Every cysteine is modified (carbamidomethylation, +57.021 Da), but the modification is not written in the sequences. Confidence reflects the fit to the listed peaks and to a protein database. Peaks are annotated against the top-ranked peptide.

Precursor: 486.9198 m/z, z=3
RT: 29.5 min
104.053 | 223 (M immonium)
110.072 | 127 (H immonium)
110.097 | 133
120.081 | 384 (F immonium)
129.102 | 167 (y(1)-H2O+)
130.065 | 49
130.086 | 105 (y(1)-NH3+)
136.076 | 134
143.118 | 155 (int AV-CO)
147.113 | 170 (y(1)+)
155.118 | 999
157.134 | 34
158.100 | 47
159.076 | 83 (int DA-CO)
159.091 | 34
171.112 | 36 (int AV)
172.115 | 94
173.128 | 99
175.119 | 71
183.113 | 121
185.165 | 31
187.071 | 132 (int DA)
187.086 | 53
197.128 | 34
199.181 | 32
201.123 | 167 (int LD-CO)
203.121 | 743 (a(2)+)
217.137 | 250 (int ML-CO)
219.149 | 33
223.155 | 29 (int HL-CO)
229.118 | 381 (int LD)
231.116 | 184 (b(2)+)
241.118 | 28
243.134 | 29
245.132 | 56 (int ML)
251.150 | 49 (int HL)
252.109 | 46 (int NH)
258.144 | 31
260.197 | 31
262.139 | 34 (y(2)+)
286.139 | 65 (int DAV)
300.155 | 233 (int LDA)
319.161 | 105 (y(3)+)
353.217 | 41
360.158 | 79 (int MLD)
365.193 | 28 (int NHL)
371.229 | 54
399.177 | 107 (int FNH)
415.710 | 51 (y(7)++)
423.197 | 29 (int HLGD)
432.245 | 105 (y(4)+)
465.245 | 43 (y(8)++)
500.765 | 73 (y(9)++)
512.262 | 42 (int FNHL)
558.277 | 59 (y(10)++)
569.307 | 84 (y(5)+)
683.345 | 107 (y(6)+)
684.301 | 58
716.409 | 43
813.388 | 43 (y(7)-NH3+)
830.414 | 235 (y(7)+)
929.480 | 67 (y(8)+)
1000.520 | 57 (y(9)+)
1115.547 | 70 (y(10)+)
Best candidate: VMLDAVFNHLGDK, probability 99%
Modified residues: none
Formula: C65H103N17O19S
Calculated monoisotopic mass: 1457.7337 Da
Precursor error: +2.7 ppm
Share of listed intensity explained: 69%
Cleavages seen: 11 of 12
Precursor neutral mass: 1457.738 Da

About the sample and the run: Digestion enzyme: trypsin. Fragmentation: HCD; instrument: Q Exactive.